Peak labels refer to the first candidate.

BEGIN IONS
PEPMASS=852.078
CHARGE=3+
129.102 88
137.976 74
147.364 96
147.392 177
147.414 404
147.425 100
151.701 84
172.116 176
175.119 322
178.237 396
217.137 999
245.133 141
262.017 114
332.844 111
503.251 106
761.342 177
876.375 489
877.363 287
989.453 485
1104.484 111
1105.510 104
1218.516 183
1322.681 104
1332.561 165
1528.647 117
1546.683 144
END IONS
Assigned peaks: y1+ (175.119) | a2+ (217.137) | b2+ (245.133) | y4+ (503.251) | y6+ (761.342) | y7+ (876.375) | y8+ (989.453) | y9+ (1104.484) | y10+ (1218.516) | y11+ (1332.561) | y13-NH3+ (1528.647)
Proposed peptide: MLTSGVVHAINVNNDLDEENVDR, 0.90
Theoretical neutral mass: 2553.2129 Da | Matched intensity: 57% | Bonds covered: 9 of 22 | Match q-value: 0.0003 | Measured neutral mass: 2553.212 Da | Stretches of unproven order: M1-L2, T3-V12, N20-D22

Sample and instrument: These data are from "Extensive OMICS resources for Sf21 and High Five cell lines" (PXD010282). Species listed for the study: Spodoptera frugiperda and Trichoplusia ni. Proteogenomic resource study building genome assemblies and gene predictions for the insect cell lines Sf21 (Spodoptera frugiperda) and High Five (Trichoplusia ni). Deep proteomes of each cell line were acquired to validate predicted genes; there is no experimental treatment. Experimental condition: strain: High Five; material: cells; extract: tryptic peptides, high pH reversed-phase prefractionated; method: MaxQuant Andromeda peak list, HCD FTMS. Proteins were proteolysed with trypsin. Multiply charged fragments may be listed at their singly charged m/z, since the data were charge-deconvoluted.